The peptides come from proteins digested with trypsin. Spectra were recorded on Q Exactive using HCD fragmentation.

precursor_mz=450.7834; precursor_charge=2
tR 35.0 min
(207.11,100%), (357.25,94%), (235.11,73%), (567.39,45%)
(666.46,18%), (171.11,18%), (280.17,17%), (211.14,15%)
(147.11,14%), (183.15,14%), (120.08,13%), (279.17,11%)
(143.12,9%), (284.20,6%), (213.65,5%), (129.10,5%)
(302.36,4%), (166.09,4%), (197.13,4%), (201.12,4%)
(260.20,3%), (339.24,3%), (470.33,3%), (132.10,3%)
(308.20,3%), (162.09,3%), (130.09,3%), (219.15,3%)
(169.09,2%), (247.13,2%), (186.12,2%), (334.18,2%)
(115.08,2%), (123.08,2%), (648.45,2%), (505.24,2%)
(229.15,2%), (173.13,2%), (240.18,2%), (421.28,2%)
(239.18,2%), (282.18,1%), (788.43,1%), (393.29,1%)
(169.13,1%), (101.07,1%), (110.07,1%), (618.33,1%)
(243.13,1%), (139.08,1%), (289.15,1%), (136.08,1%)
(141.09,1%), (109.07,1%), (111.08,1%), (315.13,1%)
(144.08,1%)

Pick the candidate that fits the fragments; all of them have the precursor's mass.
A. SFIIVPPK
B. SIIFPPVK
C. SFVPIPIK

C, i.e. SFVPIPIK. Totals of matched b and y ions: 3 for A, 2 for B and 9 for C.

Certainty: very high, 99%
Labelled peaks: {"immonium F": 120.08, "y1-H2O": 129.10, "y1-NH3": 130.09, "y1": 147.11, "int VP-CO": 169.13, "int PI-CO": 183.15, "int VP": 197.13, "a2": 207.11, "int PI": 211.14, "b2": 235.11, "y2": 260.20, "y5 2+": 284.20, "int PIP": 308.20, "b3": 334.18, "y3-H2O": 339.24, "y3": 357.25, "int PIPI": 421.28, "y4": 470.33, "y5": 567.39, "y6": 666.46}